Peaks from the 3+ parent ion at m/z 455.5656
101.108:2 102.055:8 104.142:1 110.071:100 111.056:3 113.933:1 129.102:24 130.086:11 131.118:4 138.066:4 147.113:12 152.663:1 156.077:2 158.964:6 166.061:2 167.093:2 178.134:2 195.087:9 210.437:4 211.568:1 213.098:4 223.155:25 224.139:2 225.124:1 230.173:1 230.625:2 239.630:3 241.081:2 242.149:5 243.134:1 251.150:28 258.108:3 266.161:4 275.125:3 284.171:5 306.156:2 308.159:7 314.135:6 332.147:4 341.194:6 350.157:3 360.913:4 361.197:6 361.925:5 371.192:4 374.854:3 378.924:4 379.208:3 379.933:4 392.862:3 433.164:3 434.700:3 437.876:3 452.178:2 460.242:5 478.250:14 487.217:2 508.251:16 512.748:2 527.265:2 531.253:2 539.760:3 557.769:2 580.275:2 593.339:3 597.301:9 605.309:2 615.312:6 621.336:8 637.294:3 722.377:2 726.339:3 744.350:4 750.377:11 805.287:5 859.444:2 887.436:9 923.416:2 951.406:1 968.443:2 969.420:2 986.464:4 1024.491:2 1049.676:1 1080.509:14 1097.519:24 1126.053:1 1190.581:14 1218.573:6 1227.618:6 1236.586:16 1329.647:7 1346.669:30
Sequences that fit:
- HLQELEHHGHK | secure
Elemental formula: C59H89N21O17 | Calculated monoisotopic mass: 1363.6745 Da | Source protein: NADH-quinone oxidoreductase subunit L (nuoL, A0A2K5APA1) | Stretches of unproven order: none
Identified fragments: 147.113 is y1+, 284.171 is y2+, 341.194 is y3+, 478.250 is y4+, 239.630 is y4++, 615.312 is y5+, 308.159 is y5++, 744.350 is y6+, 557.769 is y9++, 1227.618 is y10+, 251.150 is b2+, 379.208 is b3+, 508.251 is b4+, 621.336 is b5+, 750.377 is b6+, 887.436 is b7+, 1024.491 is b8+, 512.748 is b8++, 1218.573 is b10+, 129.102 is y1-H2O+, 130.086 is y1-NH3+, 266.161 is y2-H2O+, 460.242 is y4-H2O+, 726.339 is y6-H2O+, 1097.519 is y9-NH3+, 605.309 is y10-H2O++, 361.197 is b3-H2O+, 223.155 is a2+, 593.339 is a5+, 722.377 is a6+, 859.444 is a7+, 1190.581 is a10+, 167.093 is internal HG-CO, 195.087 is internal HG, 225.124 is internal EL-H2O, 242.149 is internal LQ, 243.134 is internal EL, 258.108 is internal QE, 275.125 is internal HH, 332.147 is internal HHG, 371.192 is internal LQE, 101.108 is immonium K, 102.055 is immonium E, 110.071 is immonium H

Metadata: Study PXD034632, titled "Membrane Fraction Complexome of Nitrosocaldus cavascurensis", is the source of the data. The sample analysed here came from Candidatus Nitrosocaldus cavascurensis. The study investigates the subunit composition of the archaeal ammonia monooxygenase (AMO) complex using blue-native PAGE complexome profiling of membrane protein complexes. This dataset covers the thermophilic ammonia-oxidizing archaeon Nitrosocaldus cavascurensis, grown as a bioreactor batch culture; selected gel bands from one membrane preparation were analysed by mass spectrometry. Conditions of this sample: material: cell membrane fraction; medium: freshwater medium with 1 mM ammonium chloride and 1 mM pyruvate; setting: bioreactor batch culture at 68 °C, pH 7.0; extract: n-dodecyl-beta-D-maltoside solubilized membrane proteins, blue-native PAGE gel bands. Proteins were proteolysed with trypsin. Acquisition was done on Q Exactive HF. Fragment peaks have been charge-reduced to 1+ wherever their charge could be determined.